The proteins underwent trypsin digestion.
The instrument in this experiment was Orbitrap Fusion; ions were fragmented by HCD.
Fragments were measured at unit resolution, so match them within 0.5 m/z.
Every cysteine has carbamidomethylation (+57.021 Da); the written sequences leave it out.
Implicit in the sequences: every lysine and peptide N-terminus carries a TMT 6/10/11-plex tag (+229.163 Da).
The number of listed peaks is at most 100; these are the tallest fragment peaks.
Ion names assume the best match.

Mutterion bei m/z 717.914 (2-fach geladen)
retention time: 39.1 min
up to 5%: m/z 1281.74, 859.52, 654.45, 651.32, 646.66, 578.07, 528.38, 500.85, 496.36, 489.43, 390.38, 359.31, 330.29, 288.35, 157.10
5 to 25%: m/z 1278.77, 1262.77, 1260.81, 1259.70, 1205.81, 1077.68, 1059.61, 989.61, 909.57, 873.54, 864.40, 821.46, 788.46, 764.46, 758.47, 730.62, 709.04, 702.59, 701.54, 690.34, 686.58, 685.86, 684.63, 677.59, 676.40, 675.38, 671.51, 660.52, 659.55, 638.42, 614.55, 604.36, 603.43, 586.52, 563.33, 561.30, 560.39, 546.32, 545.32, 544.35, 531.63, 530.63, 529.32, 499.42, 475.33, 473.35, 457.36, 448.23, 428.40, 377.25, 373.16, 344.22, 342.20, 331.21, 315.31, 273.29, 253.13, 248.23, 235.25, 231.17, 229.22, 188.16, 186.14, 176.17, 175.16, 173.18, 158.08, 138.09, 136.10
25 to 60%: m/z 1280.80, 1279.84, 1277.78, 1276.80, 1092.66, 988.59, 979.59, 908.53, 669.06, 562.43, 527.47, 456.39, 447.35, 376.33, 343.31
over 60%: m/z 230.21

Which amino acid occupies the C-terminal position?
Lysine, i.e. K.

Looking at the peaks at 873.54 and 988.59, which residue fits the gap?
With a residue mass of 115.03, aspartate (D) matches the gap of 115.05.

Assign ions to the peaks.
315.31 -> a1, 343.31 -> b1, 359.31 -> y1-NH3, 376.33 -> y1, 377.25 -> y1 M+1, 428.40 -> a2, 447.35 -> y2, 448.23 -> y2 M+1, 456.39 -> b2, 457.36 -> b2 M+1, 499.42 -> a3, 527.47 -> b3, 528.38 -> b3 M+1, 544.35 -> y3-H2O, 545.32 -> y3-NH3, 562.43 -> y3, 563.33 -> y3 M+1, 586.52 -> a4, 614.55 -> b4, 671.51 -> b5, 677.59 -> y4, 709.04 -> p-H2O^2, 758.47 -> b6, 764.46 -> y5, 821.46 -> y6, 873.54 -> b7, 908.53 -> y7, 909.57 -> y7 M+1, 979.59 -> y8, 988.59 -> b8, 989.61 -> b8 M+1, 1059.61 -> b9, 1092.66 -> y9

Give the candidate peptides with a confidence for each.
  LLASGSDDAK: 99%